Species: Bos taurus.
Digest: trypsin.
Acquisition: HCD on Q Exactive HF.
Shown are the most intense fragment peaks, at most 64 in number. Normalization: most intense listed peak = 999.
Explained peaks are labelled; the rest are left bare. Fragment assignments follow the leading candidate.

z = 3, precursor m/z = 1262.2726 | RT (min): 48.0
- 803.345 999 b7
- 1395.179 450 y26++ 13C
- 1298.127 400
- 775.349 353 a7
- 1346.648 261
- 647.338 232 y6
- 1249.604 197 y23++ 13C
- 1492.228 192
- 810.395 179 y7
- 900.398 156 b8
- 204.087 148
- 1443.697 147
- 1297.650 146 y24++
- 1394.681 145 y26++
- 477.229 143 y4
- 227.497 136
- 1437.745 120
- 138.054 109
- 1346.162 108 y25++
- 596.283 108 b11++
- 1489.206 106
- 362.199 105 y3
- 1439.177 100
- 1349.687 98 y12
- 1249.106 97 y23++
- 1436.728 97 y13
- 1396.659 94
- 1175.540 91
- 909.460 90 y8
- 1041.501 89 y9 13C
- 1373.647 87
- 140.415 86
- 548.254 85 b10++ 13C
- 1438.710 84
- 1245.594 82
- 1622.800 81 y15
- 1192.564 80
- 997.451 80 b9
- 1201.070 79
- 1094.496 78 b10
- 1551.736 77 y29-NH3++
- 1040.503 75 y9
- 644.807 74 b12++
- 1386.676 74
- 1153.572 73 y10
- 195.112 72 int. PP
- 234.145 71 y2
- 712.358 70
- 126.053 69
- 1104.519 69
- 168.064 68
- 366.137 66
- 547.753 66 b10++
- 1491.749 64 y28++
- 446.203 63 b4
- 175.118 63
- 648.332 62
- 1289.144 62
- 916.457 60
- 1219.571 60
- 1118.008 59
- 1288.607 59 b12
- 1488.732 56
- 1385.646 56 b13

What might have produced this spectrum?
1. YGPQYGHPPPPPPPPEYGPHADSPVLMVYGLDQSK (0.99)

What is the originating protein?
Heteroous nuclear ribonucleoprotein L (HNRNPL, A0AAA9T365), residues 395 to 429.

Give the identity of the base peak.
The peak at m/z 803.345 belongs to b7, i.e. the first 7 residues (YGPQYGH), charge 1+.

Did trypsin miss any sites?
There are none.